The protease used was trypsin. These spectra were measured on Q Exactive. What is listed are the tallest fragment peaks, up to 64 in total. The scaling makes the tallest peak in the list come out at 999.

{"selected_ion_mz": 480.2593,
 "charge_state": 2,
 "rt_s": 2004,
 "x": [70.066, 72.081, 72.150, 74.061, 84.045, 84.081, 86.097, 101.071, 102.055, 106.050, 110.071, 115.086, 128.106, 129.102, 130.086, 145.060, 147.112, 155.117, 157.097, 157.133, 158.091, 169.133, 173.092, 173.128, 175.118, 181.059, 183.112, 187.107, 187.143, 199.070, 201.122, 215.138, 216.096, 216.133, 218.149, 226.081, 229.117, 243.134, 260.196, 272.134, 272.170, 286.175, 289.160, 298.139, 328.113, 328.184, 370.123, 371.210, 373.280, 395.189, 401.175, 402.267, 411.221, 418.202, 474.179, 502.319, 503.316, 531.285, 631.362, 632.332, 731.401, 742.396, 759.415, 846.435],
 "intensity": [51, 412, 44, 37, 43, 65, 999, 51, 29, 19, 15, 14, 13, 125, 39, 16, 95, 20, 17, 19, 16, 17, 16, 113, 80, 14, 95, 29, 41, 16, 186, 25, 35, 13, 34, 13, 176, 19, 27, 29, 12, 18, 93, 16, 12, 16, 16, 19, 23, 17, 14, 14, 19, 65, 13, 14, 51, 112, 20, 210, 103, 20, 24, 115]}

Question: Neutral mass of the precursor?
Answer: Multiplying (m/z − 1.00728) by 2 gives a neutral mass of 958.504 Da.

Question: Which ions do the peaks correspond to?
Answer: 72.081 (imm(V)), 74.061 (imm(T)), 84.045 (imm(E-H2O)), 86.097 (imm(L/I)), 102.055 (imm(E)), 158.091 (y(1)-NH3), 175.118 (y(1)), 187.143 (int(TI-CO)), 201.122 (a(2)), 215.138 (int(TI)), 229.117 (b(2)), 243.134 (int(IE)), 272.134 (y(2)-NH3), 289.160 (y(2)), 328.184 (b(3)), 401.175 (y(3)-NH3), 411.221 (b(4)-H2O), 418.202 (y(3)), 531.285 (y(4)), 632.332 (y(5)), 731.401 (y(6)), 846.435 (y(7))

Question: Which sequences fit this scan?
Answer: {"LDVTIENR": "confident, 99%"}
Probable second peptide in the scan: LSQEELIK [z=2] - 147.112 (y(1)), 260.196 (y(2)), 373.280 (y(3)), 502.319 (y(4)), 631.362 (y(5)), 759.415 (y(6))